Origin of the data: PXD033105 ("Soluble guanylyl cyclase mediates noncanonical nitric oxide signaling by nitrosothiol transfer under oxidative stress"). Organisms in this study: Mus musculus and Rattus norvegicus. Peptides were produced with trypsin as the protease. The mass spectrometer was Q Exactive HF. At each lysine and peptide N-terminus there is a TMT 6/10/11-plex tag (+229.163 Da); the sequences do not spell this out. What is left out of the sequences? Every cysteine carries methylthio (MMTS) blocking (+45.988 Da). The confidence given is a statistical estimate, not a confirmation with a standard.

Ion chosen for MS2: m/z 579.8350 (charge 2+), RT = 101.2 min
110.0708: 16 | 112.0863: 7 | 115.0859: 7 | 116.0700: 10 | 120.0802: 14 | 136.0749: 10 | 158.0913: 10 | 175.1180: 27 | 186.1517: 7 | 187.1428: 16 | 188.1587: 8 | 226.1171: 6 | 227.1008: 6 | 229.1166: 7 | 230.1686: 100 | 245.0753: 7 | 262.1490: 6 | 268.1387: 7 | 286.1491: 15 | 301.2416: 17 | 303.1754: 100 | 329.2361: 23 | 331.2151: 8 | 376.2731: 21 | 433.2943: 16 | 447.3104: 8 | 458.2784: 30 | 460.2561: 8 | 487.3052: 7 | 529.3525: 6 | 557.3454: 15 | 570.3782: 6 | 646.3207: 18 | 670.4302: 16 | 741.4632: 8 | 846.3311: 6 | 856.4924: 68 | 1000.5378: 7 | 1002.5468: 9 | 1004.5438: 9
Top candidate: VEVLADQR (99%)
Modifications: only the fixed ones
Chemical formula: C47[13C]4H88N13[15N]O16
Precursor mass error: -4.6 ppm
Bond coverage: 7 of 7
Order taken from the database: none
Fragment matches: 175.1180 = y1; 303.1754 = y2; 329.2361 = b1; 458.2784 = b2; 557.3454 = b3; 670.4302 = b4; 741.4632 = b5; 856.4924 = b6; 158.0913 = y1-NH3; 286.1491 = y2-NH3; 301.2416 = a1; 529.3525 = a3; 229.1166 = internal EV; 112.0863 = Imm-R-NH3; 230.1686 = tag ion